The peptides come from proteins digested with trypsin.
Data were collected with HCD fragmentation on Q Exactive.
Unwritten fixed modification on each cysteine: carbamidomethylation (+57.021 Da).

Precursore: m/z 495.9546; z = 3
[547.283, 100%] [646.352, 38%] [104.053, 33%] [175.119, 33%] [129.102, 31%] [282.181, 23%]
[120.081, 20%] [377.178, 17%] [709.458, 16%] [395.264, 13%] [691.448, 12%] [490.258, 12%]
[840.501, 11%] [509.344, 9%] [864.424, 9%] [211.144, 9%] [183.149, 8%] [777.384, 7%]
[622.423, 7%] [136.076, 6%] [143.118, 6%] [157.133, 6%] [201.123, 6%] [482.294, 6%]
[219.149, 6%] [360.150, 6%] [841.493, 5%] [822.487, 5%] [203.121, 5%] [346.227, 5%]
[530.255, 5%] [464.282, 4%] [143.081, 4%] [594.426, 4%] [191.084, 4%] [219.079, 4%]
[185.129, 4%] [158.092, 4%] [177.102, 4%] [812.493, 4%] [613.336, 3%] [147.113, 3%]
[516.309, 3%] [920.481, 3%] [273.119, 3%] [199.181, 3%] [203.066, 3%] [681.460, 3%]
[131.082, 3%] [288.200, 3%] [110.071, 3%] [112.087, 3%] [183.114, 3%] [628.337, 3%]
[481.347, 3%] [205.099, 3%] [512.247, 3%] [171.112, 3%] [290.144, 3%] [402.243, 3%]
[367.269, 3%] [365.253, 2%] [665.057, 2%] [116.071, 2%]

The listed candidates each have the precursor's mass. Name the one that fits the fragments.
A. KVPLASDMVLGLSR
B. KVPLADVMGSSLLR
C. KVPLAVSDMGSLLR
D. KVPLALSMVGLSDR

Choice D, KVPLALSMVGLSDR. b and y ions matched: 2 for A, 3 for B, 3 for C and 11 for D.

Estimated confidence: 99%
Peak labels: 104.05 immonium M, 112.09 immonium R-17, 143.12 internal GL-28, 157.13 internal LA-28, 158.09 y1-17, 171.11 internal GL, 175.12 y1, 183.11 internal LS-18, 185.13 internal LA, 191.08 internal SM-28, 201.12 internal LS, 203.07 internal SD, 211.14 b2-17, 219.08 internal SM, 273.12 y2-17, 282.18 internal PLA, 290.14 y2, 346.23 b7-18^2, 360.15 y3-17, 377.18 y3, 395.26 internal PLAL, 481.35 a5, 482.29 internal PLALS, 490.26 y4, 509.34 b5, 530.26 y5-17, 547.28 y5, 613.34 internal PLALSM, 622.42 b6, 628.34 y6-18, 646.35 y6, 681.46 a7, 691.45 b7-18, 709.46 b7, 822.49 b8-18, 840.50 b8, 864.42 y8